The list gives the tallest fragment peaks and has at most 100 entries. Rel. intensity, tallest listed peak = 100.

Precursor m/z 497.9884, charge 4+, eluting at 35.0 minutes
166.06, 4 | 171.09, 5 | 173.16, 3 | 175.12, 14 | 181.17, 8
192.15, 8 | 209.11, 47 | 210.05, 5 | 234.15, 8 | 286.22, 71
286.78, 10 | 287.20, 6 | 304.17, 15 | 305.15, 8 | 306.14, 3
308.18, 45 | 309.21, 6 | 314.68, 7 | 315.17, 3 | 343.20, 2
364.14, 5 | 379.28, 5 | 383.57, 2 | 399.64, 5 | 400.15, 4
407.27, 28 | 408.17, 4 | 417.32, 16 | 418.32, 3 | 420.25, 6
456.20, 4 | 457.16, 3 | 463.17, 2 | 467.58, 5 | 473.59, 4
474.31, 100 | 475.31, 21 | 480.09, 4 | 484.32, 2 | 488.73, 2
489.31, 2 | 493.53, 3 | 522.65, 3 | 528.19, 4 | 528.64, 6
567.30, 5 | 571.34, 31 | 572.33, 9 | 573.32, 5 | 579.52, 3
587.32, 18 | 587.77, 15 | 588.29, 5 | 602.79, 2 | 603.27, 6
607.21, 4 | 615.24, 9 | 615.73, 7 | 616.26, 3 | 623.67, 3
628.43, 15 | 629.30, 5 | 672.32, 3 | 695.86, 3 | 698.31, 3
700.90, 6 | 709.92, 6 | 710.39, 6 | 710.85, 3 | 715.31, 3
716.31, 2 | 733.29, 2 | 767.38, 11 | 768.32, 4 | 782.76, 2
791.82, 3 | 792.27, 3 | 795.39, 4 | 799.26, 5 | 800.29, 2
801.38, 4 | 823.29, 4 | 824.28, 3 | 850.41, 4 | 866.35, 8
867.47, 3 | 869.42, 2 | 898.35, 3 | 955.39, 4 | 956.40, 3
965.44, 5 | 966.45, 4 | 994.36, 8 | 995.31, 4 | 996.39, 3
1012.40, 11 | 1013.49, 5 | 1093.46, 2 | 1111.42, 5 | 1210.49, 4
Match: TWADVENLNSQNEAELR (98%)
PTMs: none | Calculated monoisotopic mass: 1987.9235 Da | Error: +0.5 ppm | Share of listed intensity explained: 12% | Backbone bonds with an ion: 3 of 16 | Observed mass: 1987.924 Da | Residues the ladder does not order: T1-N7, L8-A14, E15-L16
Ion assignments: y1 175.12 | y3^2 209.11 | y3 417.32 | y3 13C 418.32 | y10^2 587.32

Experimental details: Biological source: Homo sapiens. Sample conditions: clinical group: ovarian surgery patients. Proteolysis was carried out with trypsin. MS instrument: Orbitrap Eclipse | fragmentation: HCD. MS2 resolution: low (0.5 m/z tolerance).